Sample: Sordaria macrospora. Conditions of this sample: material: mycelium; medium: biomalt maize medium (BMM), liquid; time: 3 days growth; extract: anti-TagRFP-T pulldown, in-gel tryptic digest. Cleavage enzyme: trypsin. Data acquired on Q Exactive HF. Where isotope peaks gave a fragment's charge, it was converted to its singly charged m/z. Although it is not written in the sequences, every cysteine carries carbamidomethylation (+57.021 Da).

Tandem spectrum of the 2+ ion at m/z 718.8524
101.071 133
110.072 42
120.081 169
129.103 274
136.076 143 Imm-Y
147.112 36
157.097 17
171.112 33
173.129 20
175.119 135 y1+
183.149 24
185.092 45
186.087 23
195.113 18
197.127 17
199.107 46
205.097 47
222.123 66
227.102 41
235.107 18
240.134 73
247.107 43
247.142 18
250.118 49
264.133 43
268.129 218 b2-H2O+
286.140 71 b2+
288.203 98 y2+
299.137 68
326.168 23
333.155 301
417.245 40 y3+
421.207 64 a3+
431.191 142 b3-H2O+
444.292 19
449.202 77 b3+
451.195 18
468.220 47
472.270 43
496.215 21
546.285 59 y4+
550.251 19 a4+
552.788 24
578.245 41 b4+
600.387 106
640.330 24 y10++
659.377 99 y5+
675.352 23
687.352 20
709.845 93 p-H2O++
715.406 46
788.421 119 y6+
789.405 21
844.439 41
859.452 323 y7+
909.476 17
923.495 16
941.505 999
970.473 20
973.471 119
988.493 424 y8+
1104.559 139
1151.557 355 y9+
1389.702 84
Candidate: (fo)-EKYEAELEEIR [medium, 80%]